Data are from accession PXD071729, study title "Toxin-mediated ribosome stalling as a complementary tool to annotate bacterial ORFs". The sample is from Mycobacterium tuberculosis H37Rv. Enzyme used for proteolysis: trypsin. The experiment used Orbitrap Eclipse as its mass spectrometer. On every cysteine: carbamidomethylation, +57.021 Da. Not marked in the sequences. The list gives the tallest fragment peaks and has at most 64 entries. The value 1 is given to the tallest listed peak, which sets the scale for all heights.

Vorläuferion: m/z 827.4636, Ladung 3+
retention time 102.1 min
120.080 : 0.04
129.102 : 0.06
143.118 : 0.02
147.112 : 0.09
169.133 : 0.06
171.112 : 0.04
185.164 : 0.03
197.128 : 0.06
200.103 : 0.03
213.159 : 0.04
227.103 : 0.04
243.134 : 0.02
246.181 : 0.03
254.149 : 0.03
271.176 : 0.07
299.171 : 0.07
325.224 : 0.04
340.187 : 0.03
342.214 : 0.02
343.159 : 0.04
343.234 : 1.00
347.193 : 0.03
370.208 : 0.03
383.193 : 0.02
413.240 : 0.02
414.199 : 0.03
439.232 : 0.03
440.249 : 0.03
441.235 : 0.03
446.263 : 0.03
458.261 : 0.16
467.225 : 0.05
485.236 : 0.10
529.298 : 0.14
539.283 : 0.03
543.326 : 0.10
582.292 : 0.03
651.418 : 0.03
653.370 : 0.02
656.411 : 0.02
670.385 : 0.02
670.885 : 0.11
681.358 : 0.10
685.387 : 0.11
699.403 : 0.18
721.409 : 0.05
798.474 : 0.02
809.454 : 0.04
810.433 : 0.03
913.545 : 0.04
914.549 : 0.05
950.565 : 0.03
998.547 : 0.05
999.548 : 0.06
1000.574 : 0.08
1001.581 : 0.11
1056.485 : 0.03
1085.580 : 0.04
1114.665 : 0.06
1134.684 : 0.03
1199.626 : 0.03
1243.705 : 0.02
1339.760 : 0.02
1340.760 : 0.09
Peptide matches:
  VALEAPLKQIAFNSGLEPGVVAEK - 90%
Molecular formula: C113H186N28O34
Error: +0.1 ppm
Matched intensity: 17%
Backbone bonds with an ion: 11 of 23
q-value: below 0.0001
Taxon: Mycobacterium tuberculosis
Assignments:
- 120.080: imm. F
- 129.102: y1-H2O
- 143.118: a2
- 147.112: y1
- 171.112: b2
- 347.193: y3
- 413.240: b4
- 446.263: y4
- 699.403: y7
- 810.433: y8-H2O
- 950.565: b9
- 998.547: y10
- 1085.580: y11
- 1134.684: b11
- 1199.626: y12
Apparently also in the isolation window: LVTPELSGSLLPGITR, 2+, precursor 826.98. Ions: b2 213.159, y5 543.326, y6 656.411, y9 913.545, y10 1000.574, y13 1339.760